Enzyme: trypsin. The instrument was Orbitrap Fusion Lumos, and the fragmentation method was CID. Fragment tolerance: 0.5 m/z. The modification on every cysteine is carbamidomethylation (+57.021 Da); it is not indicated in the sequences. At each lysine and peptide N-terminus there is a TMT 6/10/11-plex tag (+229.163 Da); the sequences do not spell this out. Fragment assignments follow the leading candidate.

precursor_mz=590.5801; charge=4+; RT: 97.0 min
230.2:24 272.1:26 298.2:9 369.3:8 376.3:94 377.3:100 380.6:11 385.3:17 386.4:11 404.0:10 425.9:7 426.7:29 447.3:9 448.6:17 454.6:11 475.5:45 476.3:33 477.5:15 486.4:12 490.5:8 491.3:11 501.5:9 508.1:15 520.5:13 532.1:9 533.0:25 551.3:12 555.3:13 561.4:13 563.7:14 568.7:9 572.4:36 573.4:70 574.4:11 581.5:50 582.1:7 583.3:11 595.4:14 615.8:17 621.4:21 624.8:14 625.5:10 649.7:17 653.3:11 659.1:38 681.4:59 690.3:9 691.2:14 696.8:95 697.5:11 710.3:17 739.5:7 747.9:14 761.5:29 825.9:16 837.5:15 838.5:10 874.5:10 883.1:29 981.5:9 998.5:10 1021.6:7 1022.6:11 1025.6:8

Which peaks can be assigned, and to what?
272.1	y2
298.2	y5^2
385.3	y3
501.5	b5^2
581.5	b6^2
595.4	y5
624.8	b7^2
681.4	b8^2
761.5	b9^2
825.9	b10^2
883.1	b11^2
998.5	y8

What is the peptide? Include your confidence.
- KFAPVCSICENPIIPR, 99%

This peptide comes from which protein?
Filamin-binding LIM protein 1 (FBLIM1, Q8WUP2), residues 298 to 313.